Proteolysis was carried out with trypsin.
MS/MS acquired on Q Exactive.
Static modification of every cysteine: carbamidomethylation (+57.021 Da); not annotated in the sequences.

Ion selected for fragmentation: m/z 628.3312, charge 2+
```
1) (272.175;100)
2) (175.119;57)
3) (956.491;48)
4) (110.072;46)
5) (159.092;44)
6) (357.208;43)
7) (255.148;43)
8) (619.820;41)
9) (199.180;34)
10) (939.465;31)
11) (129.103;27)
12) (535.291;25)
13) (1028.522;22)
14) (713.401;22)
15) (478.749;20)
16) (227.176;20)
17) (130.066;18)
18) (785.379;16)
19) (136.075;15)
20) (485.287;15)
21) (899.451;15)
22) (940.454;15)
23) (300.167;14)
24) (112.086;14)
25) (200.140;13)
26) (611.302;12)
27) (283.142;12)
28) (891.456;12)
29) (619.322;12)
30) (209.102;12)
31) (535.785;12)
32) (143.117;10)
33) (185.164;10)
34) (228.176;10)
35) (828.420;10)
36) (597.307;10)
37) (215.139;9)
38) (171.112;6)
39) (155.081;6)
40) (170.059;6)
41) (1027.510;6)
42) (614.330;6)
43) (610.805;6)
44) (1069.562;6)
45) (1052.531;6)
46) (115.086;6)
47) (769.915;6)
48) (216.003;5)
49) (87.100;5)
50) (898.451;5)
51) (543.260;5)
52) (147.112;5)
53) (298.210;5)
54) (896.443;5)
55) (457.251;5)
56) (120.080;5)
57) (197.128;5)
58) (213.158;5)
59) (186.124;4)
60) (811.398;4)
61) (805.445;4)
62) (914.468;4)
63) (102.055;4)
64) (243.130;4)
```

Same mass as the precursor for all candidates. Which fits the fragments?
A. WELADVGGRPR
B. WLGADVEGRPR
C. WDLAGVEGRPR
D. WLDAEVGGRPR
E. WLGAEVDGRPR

B, which is WLGADVEGRPR. Matches (b and y ions) = 5 for A, 13 for B, 9 for C, 8 for D and 9 for E.

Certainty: confident
Peak assignments: 102.055 = Imm-E, 112.086 = Imm-R-NH3, 143.117 = internal LG-CO, 159.092 = Imm-W, 171.112 = internal LG, 175.119 = y1+, 255.148 = y2-NH3+, 272.175 = y2+, 300.167 = b2+, 357.208 = y6++, 478.749 = y9++, 485.287 = y4+, 535.291 = y10++, 543.260 = b5+, 597.307 = y5-NH3+, 614.330 = y5+, 619.322 = p-H2O++, 619.820 = p-NH3++, 713.401 = y6+, 811.398 = y7-NH3+, 828.420 = y7+, 939.465 = y9-NH3+, 956.491 = y9+, 1052.531 = y10-NH3+, 1069.562 = y10+